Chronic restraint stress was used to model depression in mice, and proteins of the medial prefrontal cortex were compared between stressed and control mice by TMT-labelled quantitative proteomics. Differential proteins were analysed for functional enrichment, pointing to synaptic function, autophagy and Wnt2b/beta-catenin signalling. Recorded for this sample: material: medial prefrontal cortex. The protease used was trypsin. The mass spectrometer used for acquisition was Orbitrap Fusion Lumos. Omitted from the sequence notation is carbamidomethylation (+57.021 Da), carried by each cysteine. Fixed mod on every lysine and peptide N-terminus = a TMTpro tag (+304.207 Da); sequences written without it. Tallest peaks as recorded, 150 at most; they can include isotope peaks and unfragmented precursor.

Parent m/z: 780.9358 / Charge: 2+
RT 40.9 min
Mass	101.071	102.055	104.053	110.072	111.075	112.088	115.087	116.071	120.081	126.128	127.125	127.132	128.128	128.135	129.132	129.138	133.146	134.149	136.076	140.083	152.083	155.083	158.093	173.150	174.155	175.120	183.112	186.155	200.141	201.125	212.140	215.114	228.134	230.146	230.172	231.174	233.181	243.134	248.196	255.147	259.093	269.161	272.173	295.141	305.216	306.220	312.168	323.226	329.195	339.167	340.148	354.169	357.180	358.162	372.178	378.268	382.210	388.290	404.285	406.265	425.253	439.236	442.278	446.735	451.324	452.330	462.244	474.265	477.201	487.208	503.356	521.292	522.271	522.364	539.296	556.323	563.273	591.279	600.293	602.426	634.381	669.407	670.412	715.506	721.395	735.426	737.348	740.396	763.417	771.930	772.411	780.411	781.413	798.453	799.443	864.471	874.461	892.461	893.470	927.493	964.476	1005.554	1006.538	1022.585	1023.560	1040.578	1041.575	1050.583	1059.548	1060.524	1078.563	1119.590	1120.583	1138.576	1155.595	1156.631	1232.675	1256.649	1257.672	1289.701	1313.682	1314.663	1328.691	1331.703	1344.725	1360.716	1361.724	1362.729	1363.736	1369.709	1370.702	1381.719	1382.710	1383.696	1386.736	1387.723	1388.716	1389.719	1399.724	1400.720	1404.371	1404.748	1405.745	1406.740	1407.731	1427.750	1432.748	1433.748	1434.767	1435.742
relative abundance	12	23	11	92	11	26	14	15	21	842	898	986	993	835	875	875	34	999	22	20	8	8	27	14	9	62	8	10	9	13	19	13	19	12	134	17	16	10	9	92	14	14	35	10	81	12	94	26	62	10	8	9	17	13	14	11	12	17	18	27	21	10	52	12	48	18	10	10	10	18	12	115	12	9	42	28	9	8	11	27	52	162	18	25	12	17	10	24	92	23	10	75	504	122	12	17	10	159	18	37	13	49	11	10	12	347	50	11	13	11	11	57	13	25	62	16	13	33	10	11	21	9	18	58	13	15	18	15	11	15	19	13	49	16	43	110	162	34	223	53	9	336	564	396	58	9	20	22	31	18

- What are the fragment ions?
  y(1) +R	175.120
y(2) +P	272.173
y(3) +G	329.195
y(4) +L	442.278
y(5) +N	556.323
y(6) +L	669.407
y(7) +E	798.453
y(8) +E	927.493
y(9) +L	1040.578
y(10) +D	1155.595
b(1) +T	406.265
b(2) +D	521.292
b(3) +L	634.381
b(4) +E	763.417
b(5) +E	892.461
b(6) +L	1005.554
b(7) +N	1119.590
b(8) +L	1232.675
b(9) +G	1289.701
y(1)-NH3	158.093
y(2)-NH3	255.147
y(3)-NH3	312.168
y(4)-NH3	425.253
y(5)-NH3	539.296
y(9)-NH3	1023.560
y(10)-NH3	1138.576
a(1)	378.268
a(4)	735.426
a(5)	864.471
precursor-H2O++	771.930
internal GP	155.083
internal LN-CO	200.141
internal LN	228.134
internal LE	243.134
internal EE	259.093
internal ELN-H2O	339.167
internal LEE-H2O	354.169
internal ELN	357.180
internal DLE	358.162
internal LEE	372.178
internal NLGP	382.210
internal DLEE	487.208
Imm-E	102.055
Imm-R-NH3	112.088
intact tag	305.216
reporter	126.128
reporter	127.125
reporter	127.132
reporter	128.128
reporter	128.135
reporter	129.132
reporter	129.138
reporter	133.146
reporter	134.149
intact tag isotope	306.220
y(6) isotope	670.412
b(5) isotope	893.470
y(9) isotope	1041.575

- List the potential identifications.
  1. TDLEELNLGPR	99%

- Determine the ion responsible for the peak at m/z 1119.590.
  m/z 1119.590, ion b(7), the first 7 residues (TDLEELN), charge 1+.

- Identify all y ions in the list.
  y1, y2, y3, y4, y5, y6, y7, y8, y9 and y10.